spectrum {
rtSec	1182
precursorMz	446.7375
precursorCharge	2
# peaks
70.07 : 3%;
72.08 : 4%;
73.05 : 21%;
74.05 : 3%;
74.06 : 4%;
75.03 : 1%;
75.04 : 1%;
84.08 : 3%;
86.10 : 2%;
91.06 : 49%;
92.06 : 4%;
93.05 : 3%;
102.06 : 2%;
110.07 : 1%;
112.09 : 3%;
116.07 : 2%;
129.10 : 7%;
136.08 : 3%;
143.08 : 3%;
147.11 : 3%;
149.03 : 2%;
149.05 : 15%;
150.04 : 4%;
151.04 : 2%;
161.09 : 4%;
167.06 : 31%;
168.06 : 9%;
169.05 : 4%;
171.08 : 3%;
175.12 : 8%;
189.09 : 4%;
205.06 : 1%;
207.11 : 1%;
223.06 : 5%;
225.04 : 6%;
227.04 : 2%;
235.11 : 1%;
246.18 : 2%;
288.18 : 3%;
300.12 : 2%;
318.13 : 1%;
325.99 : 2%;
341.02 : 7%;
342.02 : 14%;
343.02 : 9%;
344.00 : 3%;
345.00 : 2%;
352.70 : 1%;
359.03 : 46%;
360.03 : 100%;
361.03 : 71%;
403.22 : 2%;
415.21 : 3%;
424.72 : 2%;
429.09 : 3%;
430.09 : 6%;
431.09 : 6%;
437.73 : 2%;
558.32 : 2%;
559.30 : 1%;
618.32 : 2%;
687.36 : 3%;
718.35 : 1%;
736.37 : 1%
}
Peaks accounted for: 175.12 [y1 +R] | 288.18 [y4(2+) +LMR] | 352.70 [y5(2+) +E] | 403.22 [y6(2+) +T] | 189.09 [b2 +ST] | 318.13 [b3 +E] | 718.35 [b6 +LMR] | 558.32 [y4-NH3] | 687.36 [y5-NH3] | 171.08 [b2-H2O] | 300.12 [b3-H2O] | 161.09 [a2] | 437.73 [parent-H2O(2+)] | 74.06 [imm. T] | 86.10 [imm. L/I] | 102.06 [imm. E] | 112.09 [imm. R-NH3]
Peptide candidates:
1) STELMRR (90%)
Mods: none
Error: +0.9 ppm
Share of listed intensity explained: 9%
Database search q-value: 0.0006
Source protein: Thymidine kinase, cytosolic (TK1, P04183)
Organism: Homo sapiens
Measured neutral mass: 891.460 Da
Order not shown by the fragments: L4-R6

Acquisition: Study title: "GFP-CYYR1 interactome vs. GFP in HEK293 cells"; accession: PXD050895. Biological source: Homo sapiens. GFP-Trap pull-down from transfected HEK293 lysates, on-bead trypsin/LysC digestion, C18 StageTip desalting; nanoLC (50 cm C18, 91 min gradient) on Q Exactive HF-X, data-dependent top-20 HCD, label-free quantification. Sample details: strain: HEK293; material: cell lysate; extract: GFP-Trap affinity pull-down. Proteins were proteolysed with trypsin. Which instrument and fragmentation? Q Exactive HF-X and HCD.